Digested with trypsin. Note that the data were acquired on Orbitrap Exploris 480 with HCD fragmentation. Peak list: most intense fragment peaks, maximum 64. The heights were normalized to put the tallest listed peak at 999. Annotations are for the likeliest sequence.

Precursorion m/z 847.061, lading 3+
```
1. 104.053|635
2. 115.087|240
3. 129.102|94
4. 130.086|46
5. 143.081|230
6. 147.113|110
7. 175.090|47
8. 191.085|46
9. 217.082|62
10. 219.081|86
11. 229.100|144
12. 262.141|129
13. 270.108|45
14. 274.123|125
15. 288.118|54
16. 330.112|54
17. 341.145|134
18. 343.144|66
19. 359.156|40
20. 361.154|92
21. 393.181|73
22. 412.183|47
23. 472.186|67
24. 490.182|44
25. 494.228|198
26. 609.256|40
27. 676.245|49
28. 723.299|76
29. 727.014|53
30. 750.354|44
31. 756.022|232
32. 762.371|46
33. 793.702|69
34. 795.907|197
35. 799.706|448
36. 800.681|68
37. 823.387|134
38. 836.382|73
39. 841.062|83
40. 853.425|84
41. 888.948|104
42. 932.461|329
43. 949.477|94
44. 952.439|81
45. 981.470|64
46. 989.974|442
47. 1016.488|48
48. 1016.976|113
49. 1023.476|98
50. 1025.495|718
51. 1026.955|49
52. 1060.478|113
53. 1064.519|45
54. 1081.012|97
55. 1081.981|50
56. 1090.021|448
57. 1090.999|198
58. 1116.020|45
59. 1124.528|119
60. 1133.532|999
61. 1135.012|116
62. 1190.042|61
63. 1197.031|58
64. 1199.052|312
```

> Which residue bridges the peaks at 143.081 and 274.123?
That is a gap of 131.042, so it matches methionine (M) (residue mass 131.040).

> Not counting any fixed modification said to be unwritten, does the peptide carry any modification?
No, none to report.

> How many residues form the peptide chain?
Residue count: 23.

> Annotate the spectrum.
1133.532 [y20 2+], 1025.495 [y18 2+], 104.053 [imm. M], 1090.021 [y19 2+], 799.706 [y21 3+], 989.974 [y17 2+], 932.461 [y16 2+], 1199.052 [y21 2+], 115.087 [a2], 756.022 [y20 3+], 143.081 [b2], 494.228 [y4], 795.907 [y13 2+], 823.387 [y22 3+], 262.141 [y2], 274.123 [b3], 1124.528 [y20-H2O 2+], 1016.976 [y18-NH3 2+], 147.113 [y1], 888.948 [y15 2+], 1023.476 [b19 2+], 1081.012 [y19-H2O 2+], 949.477 [y8], 129.102 [y1-H2O], 361.154 [b4], 219.081 [int(MS)], 853.425 [y14 2+], 841.062 [prec-H2O 3+], 723.299 [y6], 836.382 [y7], 393.181 [y3], 472.186 [b5-H2O], 343.144 [b4-H2O], 981.470 [y17-NH3 2+], 217.082 [int(SE)], 1190.042 [y21-H2O 2+], 1197.031 [b22 2+], 288.118 [int(SEA)], 1016.488 [y18-H2O 2+], 191.085 [int(MS-CO)], 130.086 [y1-NH3], 270.108 [int(SEA-H2O)], 609.256 [y5]

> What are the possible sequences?
#1 AAMSEADSADKLREDILNDTMDK (confidence 99%)